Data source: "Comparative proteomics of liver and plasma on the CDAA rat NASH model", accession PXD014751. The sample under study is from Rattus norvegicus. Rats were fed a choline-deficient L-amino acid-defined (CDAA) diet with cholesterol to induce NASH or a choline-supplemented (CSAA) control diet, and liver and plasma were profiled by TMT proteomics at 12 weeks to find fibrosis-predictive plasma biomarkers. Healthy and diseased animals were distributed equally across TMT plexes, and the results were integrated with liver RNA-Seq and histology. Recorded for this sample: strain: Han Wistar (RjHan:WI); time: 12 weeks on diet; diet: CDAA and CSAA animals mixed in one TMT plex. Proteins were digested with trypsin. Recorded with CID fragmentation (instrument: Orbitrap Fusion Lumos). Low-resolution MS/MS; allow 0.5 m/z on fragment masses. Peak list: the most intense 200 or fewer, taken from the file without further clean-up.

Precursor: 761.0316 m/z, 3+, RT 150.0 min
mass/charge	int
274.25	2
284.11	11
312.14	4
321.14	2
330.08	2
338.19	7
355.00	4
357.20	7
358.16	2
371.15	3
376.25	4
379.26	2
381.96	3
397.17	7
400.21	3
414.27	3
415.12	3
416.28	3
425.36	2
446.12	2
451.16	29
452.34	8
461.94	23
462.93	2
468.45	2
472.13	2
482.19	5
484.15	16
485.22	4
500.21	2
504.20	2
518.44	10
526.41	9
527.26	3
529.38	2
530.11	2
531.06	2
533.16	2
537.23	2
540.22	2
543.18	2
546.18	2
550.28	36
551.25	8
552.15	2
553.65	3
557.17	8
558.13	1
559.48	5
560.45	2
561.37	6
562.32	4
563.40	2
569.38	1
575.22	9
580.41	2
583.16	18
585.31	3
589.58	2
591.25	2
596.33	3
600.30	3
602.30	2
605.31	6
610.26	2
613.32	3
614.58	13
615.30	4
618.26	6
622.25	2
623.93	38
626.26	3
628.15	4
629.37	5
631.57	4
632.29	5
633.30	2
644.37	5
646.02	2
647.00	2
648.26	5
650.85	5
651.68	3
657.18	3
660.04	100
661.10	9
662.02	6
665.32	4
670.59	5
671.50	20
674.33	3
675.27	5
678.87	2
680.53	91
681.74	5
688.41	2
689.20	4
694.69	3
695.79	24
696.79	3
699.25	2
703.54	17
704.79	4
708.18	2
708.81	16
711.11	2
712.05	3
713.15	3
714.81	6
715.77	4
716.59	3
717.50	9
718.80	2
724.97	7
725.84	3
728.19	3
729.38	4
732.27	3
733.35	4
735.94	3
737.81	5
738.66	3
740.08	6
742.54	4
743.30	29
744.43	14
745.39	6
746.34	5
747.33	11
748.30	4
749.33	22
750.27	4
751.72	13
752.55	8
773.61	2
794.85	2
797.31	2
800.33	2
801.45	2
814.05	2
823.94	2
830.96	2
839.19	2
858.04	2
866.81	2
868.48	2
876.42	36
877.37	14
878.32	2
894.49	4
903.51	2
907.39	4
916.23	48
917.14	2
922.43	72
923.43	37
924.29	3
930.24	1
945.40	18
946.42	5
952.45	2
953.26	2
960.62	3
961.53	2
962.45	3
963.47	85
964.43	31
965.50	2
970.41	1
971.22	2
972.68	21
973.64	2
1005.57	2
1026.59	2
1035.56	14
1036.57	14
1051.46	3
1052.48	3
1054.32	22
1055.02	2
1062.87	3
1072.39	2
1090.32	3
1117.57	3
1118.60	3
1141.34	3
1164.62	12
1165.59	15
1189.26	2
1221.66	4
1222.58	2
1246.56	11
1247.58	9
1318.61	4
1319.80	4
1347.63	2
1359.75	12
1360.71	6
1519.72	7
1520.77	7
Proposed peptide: [TMT6plex]-TTEGEESPGELC[Carbamidomethyl]PDVLYR
Probability correct: 99%
Mods: a TMT 6/10/11-plex tag on the N-terminus and carbamidomethylation on C12 | Elemental formula: C94[13C]4H154N23[15N]O36S | Matched intensity: 59% | Bonds covered: 15 of 17 | Protein match: Protein misato homolog 1 (Msto1, A6J6B0) | Protein positions: 35-52 | Protein's organism: Rattus norvegicus
Peak annotations: y2 (338.19), b2-H2O (414.27), y3 (451.16), y3 isotope (452.34), y7++ (461.94), y8++ (518.44), y4 (550.28), y4 isotope (551.25), b3 (561.37), y9++ (583.16), b4-H2O (600.30), b4 (618.26), b10++ (623.93), y11++ (660.04), y5 (665.32), b11-H2O++ (671.50), b11++ (680.53), y12++ (703.54), b5-H2O (729.38), b5 (747.33), b5 isotope (748.30), b6 (876.42), b6 isotope (877.37), b15++ (916.23), y7 (922.43), y7 isotope (923.43), b7-H2O (945.40), b7-H2O isotope (946.42), b7 (963.47), b7 isotope (964.43), b16++ (972.68), y8 (1035.56), b17++ (1054.32), b9 (1117.57), y9 (1164.62), y10 (1221.66), y10 isotope (1222.58), b10 (1246.56), b10 isotope (1247.58), y11 (1318.61), b11 (1359.75), b11 isotope (1360.71), b12 (1519.72), b12 isotope (1520.77)